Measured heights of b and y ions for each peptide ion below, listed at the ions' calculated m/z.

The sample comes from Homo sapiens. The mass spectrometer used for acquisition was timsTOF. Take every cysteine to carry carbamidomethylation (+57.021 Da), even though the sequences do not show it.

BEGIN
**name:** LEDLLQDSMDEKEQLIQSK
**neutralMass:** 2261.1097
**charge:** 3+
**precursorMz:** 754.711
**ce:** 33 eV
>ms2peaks
243.134  41 <b2> / 358.161  100 <b3> /
362.203  30 <y3> / 471.245  54 <b4> /
551.809  82 <y9++> / 584.329  63 <b5> /
609.322  55 <y10++> / 674.842  60 <y11++> /
712.388  39 <b6> / 718.359  70 <y12++> /
775.872  42 <y13++> / 839.901  70 <y14++> /
845.473  18 <y7> / 896.443  71 <y15++> /
952.985  27 <y16++> / 1010.499  55 <y17++> /
1075.020  37 <y18++>
END

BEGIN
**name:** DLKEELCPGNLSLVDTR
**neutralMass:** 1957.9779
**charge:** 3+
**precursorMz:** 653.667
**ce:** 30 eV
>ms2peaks
229.118  32 <b2> / 276.167  37 <y2> /
357.213  41 <b3> / 391.194  21 <y3> /
459.256  56 <y8++> / 486.256  15 <b4> /
490.262  23 <y4> / 536.293  53 <y10++> /
578.769  42 <b10++> / 603.346  20 <y5> /
615.298  54 <b5> / 616.309  49 <y11++> /
635.311  31 <b11++> / 678.827  29 <b12++> /
690.378  100 <y6> / 728.383  85 <b6> /
737.372  29 <y13++> / 803.462  46 <y7> /
888.413  10 <b7> / 917.505  34 <y8> /
974.527  26 <y9> / 1042.487  29 <b9> /
1071.579  24 <y10> / 1156.530  24 <b10> /
1356.646  24 <b12>
END

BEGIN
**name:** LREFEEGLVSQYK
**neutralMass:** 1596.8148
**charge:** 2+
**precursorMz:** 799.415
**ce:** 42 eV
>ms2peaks
310.176  100 <y2> / 399.235  22 <b3> /
438.235  28 <y3> / 525.267  16 <y4> /
546.303  27 <b4> / 624.335  22 <y5> /
675.346  3 <b5> / 794.441  16 <y7> /
804.389  22 <b6> / 861.410  72 <b7> /
923.483  19 <y8> / 974.494  28 <b8> /
1073.563  13 <b9> / 1160.595  12 <b10> /
1199.594  12 <y10> / 1288.653  13 <b11> /
1328.637  18 <y11> / 1451.717  13 <b12>
END

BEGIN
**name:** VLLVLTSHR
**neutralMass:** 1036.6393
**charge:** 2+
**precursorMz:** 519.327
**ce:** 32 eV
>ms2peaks
326.244  56 <b3> / 399.210  48 <y3> /
425.312  33 <b4> / 500.258  76 <y4> /
613.342  100 <y5> / 712.410  92 <y6> /
825.494  83 <y7> / 938.578  27 <y8>
END

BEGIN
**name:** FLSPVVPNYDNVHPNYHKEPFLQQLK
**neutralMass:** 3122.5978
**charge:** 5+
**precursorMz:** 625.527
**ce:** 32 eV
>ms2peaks
261.160  40 <b2> / 348.192  40 <b3> /
437.263  45 <y7++> / 445.245  22 <b4> /
516.314  57 <y4> / 544.313  26 <b5> /
565.832  45 <y9++> / 629.398  40 <y5> /
634.362  100 <y10++> / 643.381  46 <b6> /
821.441  52 <y13++> / 873.519  47 <y7> /
889.970  12 <y14++> / 1135.571  42 <y18++>
END

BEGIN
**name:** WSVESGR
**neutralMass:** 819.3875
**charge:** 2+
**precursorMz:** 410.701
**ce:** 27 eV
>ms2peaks
319.172  72 <y3> / 448.215  45 <y4> /
502.230  60 <b4> / 547.283  44 <y5> /
634.315  100 <y6>
END

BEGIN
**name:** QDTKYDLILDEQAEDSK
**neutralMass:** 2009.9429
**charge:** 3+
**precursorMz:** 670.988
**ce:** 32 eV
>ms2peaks
349.172  54 <y3> / 432.709  100 <b7++> /
473.235  43 <b4> / 478.214  43 <y4> /
489.251  62 <b8++> / 549.251  51 <y5> /
574.278  63 <y10++> / 636.299  38 <b5> /
677.310  46 <y6> / 751.326  37 <b6> /
806.353  34 <y7> / 864.410  64 <b7> /
921.380  54 <y8> / 977.494  24 <b8> /
1034.464  80 <y9>
END

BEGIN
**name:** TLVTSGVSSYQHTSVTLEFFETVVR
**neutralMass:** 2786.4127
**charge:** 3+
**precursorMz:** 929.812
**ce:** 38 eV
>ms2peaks
415.255  39 <b4> / 474.303  6 <y4> /
559.309  38 <b6> / 603.346  52 <y5> /
630.815  62 <b12++> / 658.377  26 <b7> /
670.366  61 <y11++> / 724.854  38 <b14++> /
745.409  58 <b8> / 750.414  45 <y6> /
824.912  49 <b16++> / 832.441  30 <b9> /
881.455  52 <b17++> / 896.965  100 <y15++> /
897.483  8 <y7> / 945.976  41 <b18++> /
995.504  31 <b10> / 1022.013  38 <y17++> /
1026.526  71 <y8> / 1065.529  35 <y18++> /
1139.609  19 <y9> / 1143.574  30 <y20++> /
1157.566  20 <b21++> / 1187.090  45 <y21++> /
1237.614  52 <y22++> / 1287.148  40 <y23++> /
1426.758  18 <y12>
END

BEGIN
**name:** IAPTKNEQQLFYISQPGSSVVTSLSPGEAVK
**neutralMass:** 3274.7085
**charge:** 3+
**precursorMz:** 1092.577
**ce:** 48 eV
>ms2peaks
246.181  52 <y2> / 317.218  45 <y3> /
503.282  50 <y5> / 505.767  40 <b9++> /
562.309  64 <b10++> / 600.335  74 <y6> /
635.843  71 <b11++> / 687.367  100 <y7> /
709.380  38 <y15++> / 717.375  72 <b12++> /
754.409  34 <b7> / 757.907  92 <y16++> /
773.917  92 <b13++> / 800.451  19 <y8> /
821.936  49 <y17++> / 882.468  58 <b8> /
887.483  42 <y9> / 921.994  18 <y19++> /
958.499  52 <b17++> / 988.531  24 <y10> /
1003.526  78 <y20++> / 1010.527  31 <b9> /
1045.531  33 <b19++> / 1087.599  56 <y11> /
1095.066  16 <b20++> / 1123.611  59 <b10> /
1144.600  55 <b21++> / 1186.668  30 <y12> /
1195.124  29 <b22++> / 1197.631  47 <y23++> /
1270.679  26 <b11> / 1273.700  45 <y13> /
1417.753  41 <y15> / 1514.806  6 <y16> /
1546.826  33 <b13>
END

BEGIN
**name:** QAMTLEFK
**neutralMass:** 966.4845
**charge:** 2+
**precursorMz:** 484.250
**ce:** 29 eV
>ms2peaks
423.224  69 <y3> / 536.308  58 <y4> /
637.356  62 <y5> / 674.318  73 <b6> /
768.396  100 <y6> / 821.386  55 <b7> /
839.433  45 <y7>
END

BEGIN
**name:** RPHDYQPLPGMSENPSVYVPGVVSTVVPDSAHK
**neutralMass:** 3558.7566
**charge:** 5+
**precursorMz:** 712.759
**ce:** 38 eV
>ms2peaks
284.172  9 <y2> / 399.188  21 <b6++> /
442.241  69 <y4> / 447.714  43 <b7++> /
477.256  30 <y9++> / 504.257  24 <b8++> /
506.247  54 <b4> / 557.268  58 <y5> /
654.321  57 <y6> / 669.310  35 <b5> /
696.878  32 <y14++> / 753.389  57 <y7> /
797.369  100 <b6> / 811.873  39 <b14++> /
852.457  26 <y8> / 894.422  25 <b7> /
903.915  36 <b16++> / 953.505  20 <y9> /
1007.506  42 <b8> / 1026.542  20 <y20++> /
1040.537  63 <y10> / 1139.605  39 <y11> /
1238.674  12 <y12> / 1295.695  16 <y13> /
1392.748  10 <y14>
END

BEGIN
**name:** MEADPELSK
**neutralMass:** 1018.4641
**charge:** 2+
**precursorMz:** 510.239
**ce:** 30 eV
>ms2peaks
234.145  9 <y2> / 261.090  18 <b2> /
332.127  14 <b3> / 347.229  18 <y3> /
447.154  6 <b4> / 476.271  8 <y4> /
544.207  11 <b5> / 573.324  100 <y5> /
673.250  4 <b6> / 688.351  14 <y6> /
759.388  54 <y7> / 786.334  5 <b7> /
873.366  3 <b8> / 888.431  26 <y8>
END

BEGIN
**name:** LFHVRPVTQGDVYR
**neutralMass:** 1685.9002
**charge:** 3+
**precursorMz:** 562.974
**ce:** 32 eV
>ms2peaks
338.182  45 <y2> / 398.219  35 <b3> /
517.767  54 <y9++> / 539.811  70 <b9++> /
552.278  38 <y4> / 595.817  67 <y10++> /
609.299  82 <y5> / 645.352  61 <y11++> /
713.881  100 <y12++> / 737.358  40 <y6> /
787.415  60 <y13++> / 838.405  61 <y7> /
849.509  41 <b7> / 950.557  32 <b8> /
1034.526  15 <y9>
END

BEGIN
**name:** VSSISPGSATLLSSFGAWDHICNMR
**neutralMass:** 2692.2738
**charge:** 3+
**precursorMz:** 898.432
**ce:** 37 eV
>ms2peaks
274.140  67 <b3> / 387.224  58 <b4> /
474.256  58 <b5> / 571.309  26 <b6> /
580.233  35 <y4> / 786.399  6 <b9> /
830.376  100 <y6> / 847.382  34 <y14++> /
903.924  26 <y15++> / 1033.483  81 <y18++> /
1061.994  43 <y19++> / 1110.520  7 <y20++> /
1154.036  65 <y21++>
END